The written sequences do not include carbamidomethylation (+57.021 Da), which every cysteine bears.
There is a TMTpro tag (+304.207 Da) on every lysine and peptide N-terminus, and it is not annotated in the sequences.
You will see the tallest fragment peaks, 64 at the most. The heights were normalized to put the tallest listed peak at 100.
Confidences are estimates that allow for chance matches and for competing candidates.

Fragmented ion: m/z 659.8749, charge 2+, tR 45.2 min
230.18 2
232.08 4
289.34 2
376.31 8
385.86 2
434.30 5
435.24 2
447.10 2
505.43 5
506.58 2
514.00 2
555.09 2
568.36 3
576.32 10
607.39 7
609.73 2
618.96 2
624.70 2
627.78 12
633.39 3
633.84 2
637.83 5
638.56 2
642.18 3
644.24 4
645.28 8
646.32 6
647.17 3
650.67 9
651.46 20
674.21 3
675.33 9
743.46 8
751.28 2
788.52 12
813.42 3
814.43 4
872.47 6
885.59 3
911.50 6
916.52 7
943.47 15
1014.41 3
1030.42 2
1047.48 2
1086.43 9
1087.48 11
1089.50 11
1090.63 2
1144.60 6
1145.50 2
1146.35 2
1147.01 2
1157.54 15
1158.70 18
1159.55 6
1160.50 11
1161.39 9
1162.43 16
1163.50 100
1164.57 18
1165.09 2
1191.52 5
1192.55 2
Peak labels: {"b1": 376.31, "b3": 576.32, "y5": 644.24, "precursor-H2O++": 650.67, "b4": 675.33, "y6": 743.46, "b5": 788.52, "y7": 872.47, "b6": 916.52, "y8": 943.47, "b8": 1144.60, "b8 13C": 1145.50}
Best hit: AAEVLQNNR 0.99
PTMs: only the fixed ones; Precursor mass error: +2.0 ppm; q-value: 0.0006; Source protein: NEDD8-conjugating enzyme Ubc12 (Ube2m, P61082); Residues: 149-157; Organism: Mus musculus; Cleavage: one end was not made by the enzyme; Order not fixed by the main ion series: none

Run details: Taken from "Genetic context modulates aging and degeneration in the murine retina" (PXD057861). Biological source: Mus musculus. The sample: material: retina; mixed conditions: nine mouse strains at 4, 12 and 18 months, both sexes, plus pooled carrier channel. Enzyme used for proteolysis: trypsin. For these measurements the instrument was Orbitrap Eclipse and fragmentation was done by CID. MS2 resolution: low (0.5 m/z tolerance).